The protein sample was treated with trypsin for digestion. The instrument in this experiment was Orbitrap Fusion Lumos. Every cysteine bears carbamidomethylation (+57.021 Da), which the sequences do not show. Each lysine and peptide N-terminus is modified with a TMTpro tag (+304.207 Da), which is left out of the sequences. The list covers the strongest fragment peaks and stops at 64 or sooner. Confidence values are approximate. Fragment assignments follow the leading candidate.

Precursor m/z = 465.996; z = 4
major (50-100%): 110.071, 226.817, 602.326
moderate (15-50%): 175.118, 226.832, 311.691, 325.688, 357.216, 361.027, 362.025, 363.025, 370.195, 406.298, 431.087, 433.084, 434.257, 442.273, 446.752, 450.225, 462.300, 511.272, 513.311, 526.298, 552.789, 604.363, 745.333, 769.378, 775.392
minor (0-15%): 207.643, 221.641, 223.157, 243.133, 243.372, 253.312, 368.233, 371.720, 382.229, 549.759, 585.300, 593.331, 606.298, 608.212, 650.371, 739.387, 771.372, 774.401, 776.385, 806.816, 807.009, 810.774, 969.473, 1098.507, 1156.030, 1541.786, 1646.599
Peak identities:
110.071 → immonium H
175.118 → y1
221.641 → b1^2
243.133 → int(LE)
325.688 → b3^2
370.195 → y6^2
382.229 → b4^2
442.273 → b1
446.752 → b5^2
450.225 → y11^3
511.272 → b6^2
513.311 → b2
549.759 → y9^2
552.789 → b7-H2O^2
585.300 → y5-NH3
602.326 → y5
650.371 → b3
739.387 → y6
969.473 → y8
1098.507 → y9
Possible sequences:
* HAHLEETHGQIER (99%)
Calculated mass: 1859.9563 Da
Explained intensity: 43%
Bonds covered: 9 of 12
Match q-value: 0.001
Precursor neutral mass: 1859.955 Da
Order not shown by the fragments: G9-E12